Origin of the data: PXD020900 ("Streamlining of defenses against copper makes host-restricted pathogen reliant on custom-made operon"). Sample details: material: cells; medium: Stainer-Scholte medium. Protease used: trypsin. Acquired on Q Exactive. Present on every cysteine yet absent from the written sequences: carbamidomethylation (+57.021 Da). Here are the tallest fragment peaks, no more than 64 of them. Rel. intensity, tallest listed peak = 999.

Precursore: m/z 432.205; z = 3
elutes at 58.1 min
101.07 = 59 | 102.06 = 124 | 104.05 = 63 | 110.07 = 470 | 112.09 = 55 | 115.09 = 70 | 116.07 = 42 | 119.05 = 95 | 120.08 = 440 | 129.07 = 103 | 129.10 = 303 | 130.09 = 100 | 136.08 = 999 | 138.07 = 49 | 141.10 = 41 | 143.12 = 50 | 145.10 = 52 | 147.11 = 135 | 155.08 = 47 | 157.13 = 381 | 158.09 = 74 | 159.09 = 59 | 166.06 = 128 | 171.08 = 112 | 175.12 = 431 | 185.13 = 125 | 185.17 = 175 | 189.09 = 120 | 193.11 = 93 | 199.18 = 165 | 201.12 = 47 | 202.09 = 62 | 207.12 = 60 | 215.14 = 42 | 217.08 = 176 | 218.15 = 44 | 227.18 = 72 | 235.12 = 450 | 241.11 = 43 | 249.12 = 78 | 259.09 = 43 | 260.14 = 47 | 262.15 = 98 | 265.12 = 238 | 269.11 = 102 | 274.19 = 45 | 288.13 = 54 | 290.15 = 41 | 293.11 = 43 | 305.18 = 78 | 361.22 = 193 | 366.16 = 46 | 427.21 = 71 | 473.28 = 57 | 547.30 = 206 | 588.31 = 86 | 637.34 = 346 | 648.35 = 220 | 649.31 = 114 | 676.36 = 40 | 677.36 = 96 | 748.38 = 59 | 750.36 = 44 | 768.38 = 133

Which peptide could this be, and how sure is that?
YEPHMPLHDR (prob. 0.99)

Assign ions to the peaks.
175.12 is y1+ | 290.15 is y2+ | 427.21 is y3+ | 637.34 is y5+ | 768.38 is y6+ | 293.11 is b2+ | 158.09 is y1-NH3+ | 265.12 is a2+ | 366.16 is int PHM | 102.06 is imm E | 104.05 is imm M | 110.07 is imm H | 112.09 is imm R-NH3 | 136.08 is imm Y

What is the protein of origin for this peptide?
Ornithine carbamoyltransferase (argF, Q7WKW6), residues 42 to 51.

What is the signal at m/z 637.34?
At m/z 637.34 the ion is y5+, which denotes the last 5 residues (PLHDR), charge 1+.

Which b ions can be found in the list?
b2.

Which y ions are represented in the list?
y1, y2, y3, y5 and y6.